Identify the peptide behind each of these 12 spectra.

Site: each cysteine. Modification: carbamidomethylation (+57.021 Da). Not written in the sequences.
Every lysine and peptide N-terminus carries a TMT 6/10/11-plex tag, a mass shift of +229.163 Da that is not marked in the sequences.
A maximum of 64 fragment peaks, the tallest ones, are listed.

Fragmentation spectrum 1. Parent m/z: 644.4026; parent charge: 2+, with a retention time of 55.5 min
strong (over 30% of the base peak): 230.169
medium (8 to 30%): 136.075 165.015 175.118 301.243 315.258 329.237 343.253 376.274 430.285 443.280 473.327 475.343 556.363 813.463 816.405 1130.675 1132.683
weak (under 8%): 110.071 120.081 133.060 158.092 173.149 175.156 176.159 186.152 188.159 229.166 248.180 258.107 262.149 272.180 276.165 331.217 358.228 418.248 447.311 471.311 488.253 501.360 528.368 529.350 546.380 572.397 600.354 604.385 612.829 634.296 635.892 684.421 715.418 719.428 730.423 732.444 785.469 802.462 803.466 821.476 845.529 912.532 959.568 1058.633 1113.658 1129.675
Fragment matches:
376.27	y(1)+
475.34	y(2)+
604.39	y(3)+
732.44	y(4)+
845.53	y(5)+
959.57	y(6)+
329.24	b(1)+
443.28	b(2)+
556.36	b(3)+
684.42	b(4)+
813.46	b(5)+
912.53	b(6)+
715.42	y(4)-NH3+
301.24	a(1)+
528.37	a(3)+
785.47	a(5)+
635.89	parent-NH3++
230.17	whole tag
Candidate: VNLQEVK (confidence 0.99)
Calculated mass: 1286.7964 Da
Observed mass: 1286.791 Da

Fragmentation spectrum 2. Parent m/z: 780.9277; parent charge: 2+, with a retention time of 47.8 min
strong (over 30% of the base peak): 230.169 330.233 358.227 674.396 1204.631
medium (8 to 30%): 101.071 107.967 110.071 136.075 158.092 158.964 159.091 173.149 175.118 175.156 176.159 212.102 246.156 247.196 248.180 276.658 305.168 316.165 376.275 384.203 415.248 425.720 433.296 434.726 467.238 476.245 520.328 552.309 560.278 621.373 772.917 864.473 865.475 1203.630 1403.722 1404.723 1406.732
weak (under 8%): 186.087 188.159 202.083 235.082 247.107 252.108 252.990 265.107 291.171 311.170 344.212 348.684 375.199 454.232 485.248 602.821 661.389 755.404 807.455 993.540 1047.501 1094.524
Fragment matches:
376.28	y(1)+
433.30	y(2)+
520.33	y(3)+
621.37	y(4)+
807.46	y(5)+
864.47	y(6)+
1203.63	y(9)+
358.23	b(1)+
330.23	a(1)+
101.07	imm Q
159.09	imm W
230.17	whole tag
Candidate: QPNQGWTSGK (confidence 0.99)
Calculated mass: 1559.8462 Da
Observed mass: 1559.841 Da

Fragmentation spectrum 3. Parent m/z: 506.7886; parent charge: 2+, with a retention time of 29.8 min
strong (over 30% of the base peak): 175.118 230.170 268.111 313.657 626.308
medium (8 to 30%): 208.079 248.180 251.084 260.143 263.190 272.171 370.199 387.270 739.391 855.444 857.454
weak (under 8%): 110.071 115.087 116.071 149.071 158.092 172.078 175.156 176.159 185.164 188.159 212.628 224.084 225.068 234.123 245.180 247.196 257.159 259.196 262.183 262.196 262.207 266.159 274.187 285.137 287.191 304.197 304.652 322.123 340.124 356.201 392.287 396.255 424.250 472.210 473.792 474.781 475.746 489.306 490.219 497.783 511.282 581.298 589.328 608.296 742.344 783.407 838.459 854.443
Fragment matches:
175.12	y(1)+
274.19	y(2)+
387.27	y(3)+
589.33	y(5)+
287.19	b(1)+
424.25	b(2)+
511.28	b(3)+
626.31	b(4)+
313.66	b(4)++
739.39	b(5)+
370.20	b(5)++
838.46	b(6)+
158.09	y(1)-NH3+
257.16	y(2)-NH3+
608.30	b(4)-H2O+
304.65	b(4)-H2O++
259.20	a(1)+
396.26	a(2)+
497.78	parent-H2O++
340.12	int. HSD
110.07	imm H
230.17	whole tag
Candidate: GHSDLVR (confidence 0.99)
Calculated mass: 1011.5664 Da
Observed mass: 1011.563 Da

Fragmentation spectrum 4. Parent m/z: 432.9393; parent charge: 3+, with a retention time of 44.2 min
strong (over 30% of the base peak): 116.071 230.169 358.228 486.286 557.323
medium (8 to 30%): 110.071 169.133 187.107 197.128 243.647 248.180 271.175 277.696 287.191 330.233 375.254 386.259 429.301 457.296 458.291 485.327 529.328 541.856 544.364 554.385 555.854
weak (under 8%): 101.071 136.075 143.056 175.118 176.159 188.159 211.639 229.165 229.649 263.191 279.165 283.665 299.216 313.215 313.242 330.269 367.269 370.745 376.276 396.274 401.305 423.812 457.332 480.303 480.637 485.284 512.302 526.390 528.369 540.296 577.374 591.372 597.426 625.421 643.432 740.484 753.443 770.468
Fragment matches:
116.07	y(1)+
187.11	y(2)+
544.36	y(3)+
643.43	y(4)+
740.48	y(5)+
370.75	y(5)++
287.19	b(1)+
358.23	b(2)+
486.29	b(3)+
557.32	b(4)+
753.44	b(6)+
555.85	b(7)++
591.37	b(8)++
625.42	y(4)-H2O+
540.30	b(4)-NH3+
330.23	a(2)+
458.29	a(3)+
529.33	a(4)+
169.13	int. PV-CO
197.13	int. PV
401.31	int. KA-CO
429.30	int. KA
457.33	int. VK
528.37	int. VKA
554.39	int. PVK
101.07	imm Q
230.17	whole tag
Candidate: GAQAPVKAP (confidence 0.99)
Calculated mass: 1295.7967 Da
Observed mass: 1295.796 Da

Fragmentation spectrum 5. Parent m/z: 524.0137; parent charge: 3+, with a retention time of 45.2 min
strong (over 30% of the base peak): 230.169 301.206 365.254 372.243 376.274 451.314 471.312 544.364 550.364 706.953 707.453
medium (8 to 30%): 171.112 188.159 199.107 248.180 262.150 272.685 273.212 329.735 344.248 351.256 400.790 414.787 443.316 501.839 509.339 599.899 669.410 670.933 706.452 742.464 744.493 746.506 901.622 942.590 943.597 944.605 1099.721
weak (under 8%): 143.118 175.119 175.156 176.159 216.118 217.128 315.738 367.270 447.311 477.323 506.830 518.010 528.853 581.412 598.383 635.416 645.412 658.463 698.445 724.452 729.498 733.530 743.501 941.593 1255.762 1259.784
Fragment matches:
376.27	y(1)+
733.53	y(2)+
367.27	y(2)++
901.62	y(4)+
451.31	y(4)++
501.84	y(5)++
1099.72	y(6)+
550.36	y(6)++
599.90	y(7)++
635.42	y(8)++
301.21	b(1)+
372.24	b(2)+
471.31	b(3)+
669.41	b(5)+
273.21	a(1)+
344.25	a(2)+
443.32	a(3)+
518.01	parent-H2O+++
143.12	int. AV-CO
171.11	int. AV
199.11	int. PT
724.45	int. PTPAK
230.17	whole tag
Candidate: AAVPTPAKK (confidence 0.99)
Calculated mass: 1569.0222 Da
Observed mass: 1569.019 Da

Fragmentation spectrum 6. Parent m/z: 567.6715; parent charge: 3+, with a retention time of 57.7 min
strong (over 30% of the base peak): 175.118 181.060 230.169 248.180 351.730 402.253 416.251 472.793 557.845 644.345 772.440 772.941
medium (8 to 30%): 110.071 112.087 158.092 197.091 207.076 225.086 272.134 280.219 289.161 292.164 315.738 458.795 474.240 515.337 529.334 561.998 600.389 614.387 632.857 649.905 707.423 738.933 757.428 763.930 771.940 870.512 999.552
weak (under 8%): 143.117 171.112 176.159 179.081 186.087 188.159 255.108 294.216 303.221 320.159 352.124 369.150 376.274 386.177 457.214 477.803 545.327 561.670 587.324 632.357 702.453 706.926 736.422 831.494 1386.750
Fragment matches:
175.12	y(1)+
289.16	y(2)+
474.24	y(4)+
587.32	y(5)+
644.35	y(6)+
757.43	y(7)+
870.51	y(8)+
999.55	y(9)+
294.22	b(1)++
702.45	b(2)+
351.73	b(2)++
831.49	b(3)+
416.25	b(3)++
472.79	b(4)++
529.33	b(5)++
557.85	b(6)++
614.39	b(7)++
649.91	b(8)++
706.93	b(9)++
158.09	y(1)-NH3+
272.13	y(2)-NH3+
386.18	y(3)-NH3+
457.21	y(4)-NH3+
561.67	parent-H2O+++
562.00	parent-NH3+++
143.12	int. LG-CO
171.11	int. LG
186.09	int. AN
112.09	imm R-NH3
230.17	whole tag
Candidate: KDEILGIANNR (confidence 0.99)
Calculated mass: 1699.9987 Da
Observed mass: 1699.993 Da

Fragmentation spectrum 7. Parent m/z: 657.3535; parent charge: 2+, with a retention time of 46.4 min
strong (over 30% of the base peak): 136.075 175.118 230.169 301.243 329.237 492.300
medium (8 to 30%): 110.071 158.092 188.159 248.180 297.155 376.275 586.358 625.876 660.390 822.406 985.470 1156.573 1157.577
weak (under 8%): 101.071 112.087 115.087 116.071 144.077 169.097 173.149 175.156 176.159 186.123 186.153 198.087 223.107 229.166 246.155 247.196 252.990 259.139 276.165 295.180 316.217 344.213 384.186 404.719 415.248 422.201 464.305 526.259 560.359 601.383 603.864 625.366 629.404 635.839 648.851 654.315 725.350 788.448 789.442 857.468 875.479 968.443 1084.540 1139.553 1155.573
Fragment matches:
175.12	y(1)+
276.17	y(2)+
526.26	y(4)+
654.32	y(5)+
725.35	y(6)+
822.41	y(7)+
985.47	y(8)+
329.24	b(1)+
492.30	b(2)+
660.39	b(4)+
788.45	b(5)+
875.48	b(6)+
158.09	y(1)-NH3+
259.14	y(2)-NH3+
422.20	y(3)-NH3+
968.44	y(8)-NH3+
857.47	b(6)-H2O+
301.24	a(1)+
464.31	a(2)+
169.10	int. PA
297.16	int. PAQ
384.19	int. PAQS
101.07	imm Q
112.09	imm R-NH3
136.08	imm Y
230.17	whole tag
Candidate: VYPAQSYTR (confidence 0.99)
Calculated mass: 1312.6978 Da
Observed mass: 1312.692 Da

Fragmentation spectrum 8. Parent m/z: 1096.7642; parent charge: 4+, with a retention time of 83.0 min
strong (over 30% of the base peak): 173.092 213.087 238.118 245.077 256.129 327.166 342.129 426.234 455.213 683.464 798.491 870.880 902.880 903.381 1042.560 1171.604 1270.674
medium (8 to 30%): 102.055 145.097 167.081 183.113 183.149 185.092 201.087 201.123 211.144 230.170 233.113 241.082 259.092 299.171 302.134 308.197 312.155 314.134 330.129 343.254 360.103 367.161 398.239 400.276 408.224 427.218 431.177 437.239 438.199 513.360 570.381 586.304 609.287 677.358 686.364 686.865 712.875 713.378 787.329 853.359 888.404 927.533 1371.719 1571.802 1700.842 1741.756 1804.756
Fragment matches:
233.11	y(2)+
1804.76	y(16)+
902.88	y(16)++
343.25	b(1)+
400.28	b(2)+
513.36	b(3)+
570.38	b(4)+
683.46	b(5)+
798.49	b(6)+
927.53	b(7)+
1042.56	b(8)+
1171.60	b(9)+
1270.67	b(10)+
1371.72	b(11)+
1571.80	b(13)+
1700.84	b(14)+
888.40	y(8)-CH4SO+
870.88	y(16)-CH4SO++
238.12	int. PSA-H2O
256.13	int. PSA
302.13	int. TAE
308.20	int. IPP
312.16	int. VPD
314.13	int. EPS
327.17	int. PSAA
330.13	int. AEE
342.13	int. PDE
360.10	int. DED
426.23	int. PSAAV
431.18	int. TAEE
437.24	int. EIPP
455.21	int. PDEI
609.29	int. PPLEGD
102.06	imm E
230.17	whole tag
903.38	y(16)++ iso1
Candidate: LGLGIDEDEVTAEEPSAAVPDEIPPLEGDEDASRM[+15.9949]EEVD (confidence 0.90)
Calculated mass: 4383.0162 Da
Observed mass: 4383.028 Da

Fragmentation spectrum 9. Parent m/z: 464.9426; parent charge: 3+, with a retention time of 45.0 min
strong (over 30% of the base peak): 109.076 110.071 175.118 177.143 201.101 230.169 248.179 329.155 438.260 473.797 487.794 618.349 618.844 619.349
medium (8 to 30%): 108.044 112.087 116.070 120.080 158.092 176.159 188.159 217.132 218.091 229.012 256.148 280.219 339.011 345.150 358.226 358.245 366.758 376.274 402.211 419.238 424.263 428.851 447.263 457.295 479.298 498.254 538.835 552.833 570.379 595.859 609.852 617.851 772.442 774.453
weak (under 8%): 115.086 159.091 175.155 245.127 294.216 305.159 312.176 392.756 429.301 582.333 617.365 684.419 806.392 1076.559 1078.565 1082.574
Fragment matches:
175.12	y(1)+
419.24	y(3)+
806.39	y(6)+
294.22	b(1)++
358.25	b(2)++
438.26	b(3)++
487.79	b(4)++
609.85	b(6)++
158.09	y(1)-NH3+
305.16	y(2)-NH3+
402.21	y(3)-NH3+
112.09	imm R-NH3
120.08	imm F
230.17	whole tag
Candidate: KQCVPFR (confidence 0.98)
Calculated mass: 1391.8113 Da
Observed mass: 1391.806 Da

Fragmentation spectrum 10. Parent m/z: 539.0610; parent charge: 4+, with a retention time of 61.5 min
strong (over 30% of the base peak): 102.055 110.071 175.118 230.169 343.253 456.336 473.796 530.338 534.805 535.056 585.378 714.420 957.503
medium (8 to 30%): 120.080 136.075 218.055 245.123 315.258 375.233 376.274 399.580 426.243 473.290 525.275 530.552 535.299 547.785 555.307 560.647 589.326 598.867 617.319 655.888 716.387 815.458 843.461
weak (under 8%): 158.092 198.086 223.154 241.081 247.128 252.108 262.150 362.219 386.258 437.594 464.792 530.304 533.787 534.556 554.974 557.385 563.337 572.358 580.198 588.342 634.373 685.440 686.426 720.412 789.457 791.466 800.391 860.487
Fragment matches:
175.12	y(1)+
262.15	y(2)+
375.23	y(3)+
589.33	y(5)+
473.80	y(6)++
530.34	y(7)++
598.87	y(8)++
399.58	y(8)+++
655.89	y(9)++
437.59	y(9)+++
720.41	y(10)++
343.25	b(1)+
456.34	b(2)+
585.38	b(3)+
714.42	b(4)+
843.46	b(5)+
957.50	b(6)+
547.79	b(7)++
560.65	b(10)+++
158.09	y(1)-NH3+
245.12	y(2)-NH3+
464.79	y(6)-H2O++
315.26	a(1)+
557.39	a(3)+
686.43	a(4)+
534.56	parent-H2O++++
534.81	parent-NH3++++
252.11	int. NH
473.29	int. KD
572.36	int. KDV
685.44	int. IKDV
102.06	imm E
110.07	imm H
230.17	whole tag
535.06	parent-NH3++++ iso1
Candidate: ILEEENHIKDVLSR (confidence 0.99)
Calculated mass: 2152.2258 Da
Observed mass: 2152.215 Da

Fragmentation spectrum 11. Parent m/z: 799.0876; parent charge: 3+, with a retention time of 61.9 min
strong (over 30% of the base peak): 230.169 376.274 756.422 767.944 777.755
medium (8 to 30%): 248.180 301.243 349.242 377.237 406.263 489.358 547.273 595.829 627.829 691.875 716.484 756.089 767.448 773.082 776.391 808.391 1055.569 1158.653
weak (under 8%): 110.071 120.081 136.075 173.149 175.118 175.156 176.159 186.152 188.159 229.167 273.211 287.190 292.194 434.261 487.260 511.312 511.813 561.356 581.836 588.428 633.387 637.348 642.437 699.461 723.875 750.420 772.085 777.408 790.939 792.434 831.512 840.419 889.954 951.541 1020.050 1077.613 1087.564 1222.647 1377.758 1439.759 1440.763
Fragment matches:
376.27	y(1)+
489.36	y(2)+
588.43	y(3)+
716.48	y(4)+
831.51	y(5)+
287.19	b(1)+
434.26	b(2)+
627.83	b(8)++
699.46	y(4)-NH3+
1077.61	y(7)-CH4SO+
406.26	a(2)+
777.76	parent-CH4SO+++
120.08	imm F
136.08	imm Y
230.17	whole tag
Candidate: GFSGGM[+15.9949]KDM[+15.9949]YDQVLK (confidence 0.99)
Calculated mass: 2394.2532 Da
Observed mass: 2394.241 Da

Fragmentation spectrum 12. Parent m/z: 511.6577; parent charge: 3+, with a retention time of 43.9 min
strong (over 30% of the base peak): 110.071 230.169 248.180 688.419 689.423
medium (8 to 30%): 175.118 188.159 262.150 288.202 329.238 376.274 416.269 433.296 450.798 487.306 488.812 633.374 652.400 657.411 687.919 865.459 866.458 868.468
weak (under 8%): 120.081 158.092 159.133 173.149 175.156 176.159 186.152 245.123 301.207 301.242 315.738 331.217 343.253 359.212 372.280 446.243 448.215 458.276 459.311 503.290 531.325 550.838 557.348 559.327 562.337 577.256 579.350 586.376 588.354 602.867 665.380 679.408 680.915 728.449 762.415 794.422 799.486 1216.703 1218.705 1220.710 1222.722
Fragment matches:
376.27	y(1)+
433.30	y(2)+
562.34	y(3)+
633.37	y(4)+
762.42	y(5)+
301.21	b(1)+
450.80	b(4)++
550.84	b(6)++
579.35	b(7)++
416.27	y(2)-NH3+
230.17	whole tag
Candidate: AKLEAEGK (confidence 0.90)
Calculated mass: 1531.9542 Da
Observed mass: 1531.951 Da

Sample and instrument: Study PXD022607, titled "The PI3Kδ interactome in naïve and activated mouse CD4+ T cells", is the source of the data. Sample source (organism): Mus musculus. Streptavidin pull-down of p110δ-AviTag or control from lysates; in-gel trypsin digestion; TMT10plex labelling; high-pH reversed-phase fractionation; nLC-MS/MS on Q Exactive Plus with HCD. The sample: material: CD4+ T cell blasts; extract: streptavidin affinity purification; mixed: p110δ-AviTag vs control pull-down, unstimulated vs TCR-stimulated. Protease used: trypsin. The peptide ions were fragmented by HCD; the mass spectrometer was Q Exactive Plus.